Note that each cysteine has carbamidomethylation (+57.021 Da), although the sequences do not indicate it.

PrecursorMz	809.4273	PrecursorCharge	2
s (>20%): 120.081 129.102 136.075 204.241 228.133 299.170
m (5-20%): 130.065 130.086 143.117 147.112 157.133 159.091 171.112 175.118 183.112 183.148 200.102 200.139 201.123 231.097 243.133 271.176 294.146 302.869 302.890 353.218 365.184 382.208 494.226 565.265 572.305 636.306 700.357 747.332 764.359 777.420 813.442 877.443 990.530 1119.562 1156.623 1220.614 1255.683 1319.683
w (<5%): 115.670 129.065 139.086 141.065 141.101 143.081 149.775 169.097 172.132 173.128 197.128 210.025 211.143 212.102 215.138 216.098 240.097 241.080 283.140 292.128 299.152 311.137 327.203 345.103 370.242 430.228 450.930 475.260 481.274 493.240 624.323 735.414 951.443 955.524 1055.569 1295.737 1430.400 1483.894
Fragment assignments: 299.170 -> b4, 228.133 -> b3, 129.102 -> y1-H2O, 271.176 -> a4, 1220.614 -> y11, 1156.623 -> y11-CH4SO, 147.112 -> y1, 171.112 -> b2, 877.443 -> y8, 565.265 -> y5, 365.184 -> y3, 200.139 -> a3, 764.359 -> y7, 200.102 -> internal-AGA, 813.442 -> y8-CH4SO, 1319.683 -> y12, 143.117 -> a2, 700.357 -> y7-CH4SO, 990.530 -> y9, 294.146 -> y2, 494.226 -> y4, 747.332 -> y7-NH3, 130.086 -> y1-NH3, 572.305 -> y6-CH4SO, 1119.562 -> y10, 1255.683 -> y12-CH4SO, 636.306 -> y6, 1055.569 -> y10-CH4SO, 481.274 -> b6-H2O, 430.228 -> y4-CH4SO
Proposed sequence: VAGAVTELIQAAEAM(ox)K [firm, 99%]
Mods: oxidation on M15
Formula: C69H120N18O24S
Explained intensity: 44%
Bond coverage: 14 of 15
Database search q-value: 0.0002
Species: Mus musculus
Residues the ladder does not order: V1-A2

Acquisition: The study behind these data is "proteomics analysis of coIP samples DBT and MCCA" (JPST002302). The sample under study is from Mus musculus. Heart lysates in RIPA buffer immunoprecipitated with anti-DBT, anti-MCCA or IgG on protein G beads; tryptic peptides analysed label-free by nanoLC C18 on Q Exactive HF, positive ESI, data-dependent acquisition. Conditions of this sample: genotype: wild type; treatment: anti-MCCA antibody pull-down. Digestion enzyme: trypsin. The fragments were produced by HCD.